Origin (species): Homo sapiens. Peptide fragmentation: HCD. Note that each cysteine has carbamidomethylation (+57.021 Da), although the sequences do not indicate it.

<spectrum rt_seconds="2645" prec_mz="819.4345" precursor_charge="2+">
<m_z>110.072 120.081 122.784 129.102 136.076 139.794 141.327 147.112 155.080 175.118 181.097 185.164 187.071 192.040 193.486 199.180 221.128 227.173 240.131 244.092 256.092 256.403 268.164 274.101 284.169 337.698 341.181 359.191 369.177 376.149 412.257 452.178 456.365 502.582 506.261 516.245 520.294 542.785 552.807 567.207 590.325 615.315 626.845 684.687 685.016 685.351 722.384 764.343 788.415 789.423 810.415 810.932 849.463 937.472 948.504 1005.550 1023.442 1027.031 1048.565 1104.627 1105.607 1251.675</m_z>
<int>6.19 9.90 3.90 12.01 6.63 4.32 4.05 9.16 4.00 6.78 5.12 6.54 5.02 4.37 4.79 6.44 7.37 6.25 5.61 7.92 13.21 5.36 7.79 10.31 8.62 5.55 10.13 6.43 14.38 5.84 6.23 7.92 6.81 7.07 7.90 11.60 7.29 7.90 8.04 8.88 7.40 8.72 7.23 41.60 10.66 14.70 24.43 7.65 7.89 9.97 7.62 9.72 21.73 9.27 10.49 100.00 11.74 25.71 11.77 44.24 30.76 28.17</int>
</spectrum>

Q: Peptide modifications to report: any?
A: Modifications to report: none.

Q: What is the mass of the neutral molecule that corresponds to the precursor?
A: That works out to 1636.854 Da: (m/z − 1.00728) × 2.

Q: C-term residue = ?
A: K, lysine.

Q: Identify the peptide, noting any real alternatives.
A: {"EGSLFVGVDTIHVHK": "99%"}

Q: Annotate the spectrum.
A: {"110.072": "imm H", "120.081": "imm F", "129.102": "y1-18", "147.112": "y1", "187.071": "b2", "256.092": "b3-18", "274.101": "b3", "284.169": "y2", "369.177": "b4-18", "516.245": "b5-18", "520.294": "y4", "552.807": "y10(2+)", "615.315": "b6-18", "789.423": "b8", "810.415": "precursor-18(2+)", "810.932": "precursor-17(2+)", "849.463": "y7", "1005.550": "y9", "1104.627": "y10", "1251.675": "y11"}

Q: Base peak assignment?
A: m/z 1005.550 is identified as y9, representing the last 9 residues (GVDTIHVHK), charge 1+.

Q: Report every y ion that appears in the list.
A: y1, y2, y4, y7, y9, y10 and y11.

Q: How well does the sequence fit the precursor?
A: The calculated value is m/z 819.4359, and the resulting error is -1.7 ppm.